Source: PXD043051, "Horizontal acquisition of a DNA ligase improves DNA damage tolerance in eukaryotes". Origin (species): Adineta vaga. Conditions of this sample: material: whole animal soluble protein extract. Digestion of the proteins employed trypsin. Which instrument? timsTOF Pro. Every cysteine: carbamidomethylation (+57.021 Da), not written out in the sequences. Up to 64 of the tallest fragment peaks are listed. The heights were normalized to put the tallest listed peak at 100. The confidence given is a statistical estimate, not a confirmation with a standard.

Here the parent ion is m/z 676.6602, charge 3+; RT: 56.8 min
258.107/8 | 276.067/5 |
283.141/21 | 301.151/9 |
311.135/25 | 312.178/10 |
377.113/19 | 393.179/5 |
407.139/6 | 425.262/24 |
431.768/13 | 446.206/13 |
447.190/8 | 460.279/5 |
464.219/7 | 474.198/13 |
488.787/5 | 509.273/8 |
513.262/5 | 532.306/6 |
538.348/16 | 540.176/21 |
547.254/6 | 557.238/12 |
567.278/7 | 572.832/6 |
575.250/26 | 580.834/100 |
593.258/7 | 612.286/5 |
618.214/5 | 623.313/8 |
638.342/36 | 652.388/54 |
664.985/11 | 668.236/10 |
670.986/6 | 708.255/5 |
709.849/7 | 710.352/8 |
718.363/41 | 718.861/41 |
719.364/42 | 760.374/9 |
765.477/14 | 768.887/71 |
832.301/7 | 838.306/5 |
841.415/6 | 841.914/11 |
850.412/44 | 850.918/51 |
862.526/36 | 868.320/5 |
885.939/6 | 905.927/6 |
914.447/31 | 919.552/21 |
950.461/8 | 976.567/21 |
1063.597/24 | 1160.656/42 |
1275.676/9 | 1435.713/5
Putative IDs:
1. EAGAYTCDPSGGPLNLLHR (0.99)
Modified residues: only the fixed ones
Monoisotopic mass: 2026.9531 Da
Precursor error: +2.8 ppm
Intensity explained: 85%
Cleavages seen: 16 of 18
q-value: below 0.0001
Precursor neutral mass: 2026.959 Da
Explained peaks:
m/z 312.178: y2 +HR
m/z 425.262: y3 +L
m/z 538.348: y4 +L
m/z 652.388: y5 +N
m/z 765.477: y6 +L
m/z 862.526: y7 +P
m/z 431.768: y7^2
m/z 919.552: y8 +G
m/z 460.279: y8^2
m/z 976.567: y9 +G
m/z 488.787: y9^2
m/z 1063.597: y10 +S
m/z 532.306: y10^2
m/z 1160.656: y11 +P
m/z 580.834: y11^2
m/z 1275.676: y12 +D
m/z 638.342: y12^2
m/z 1435.713: y13 +C
m/z 718.363: y13^2
m/z 768.887: y14^2 +T
m/z 850.412: y15^2 +Y
m/z 885.939: y16^2 +A
m/z 914.447: y17^2 +G
m/z 258.107: b3 +EAG
m/z 593.258: b6 +AYT
m/z 868.320: b8 +CD
m/z 709.849: y13-NH3^2
m/z 760.374: y14-NH3^2
m/z 841.415: y15-H2O^2
m/z 841.914: y15-NH3^2
m/z 905.927: y17-NH3^2
m/z 311.135: b4-H2O
m/z 474.198: b5-H2O
m/z 575.250: b6-H2O
m/z 670.986: parent-NH3^3
m/z 276.067: CD internal
m/z 377.113: TCD internal
m/z 393.179: GAYT internal
m/z 509.273: PSGGPL internal
m/z 540.176: YTCD internal
m/z 710.352: y13-NH3^2+i
m/z 718.861: y13^2+i
m/z 719.364: y13^2+2i
m/z 850.918: y15^2+i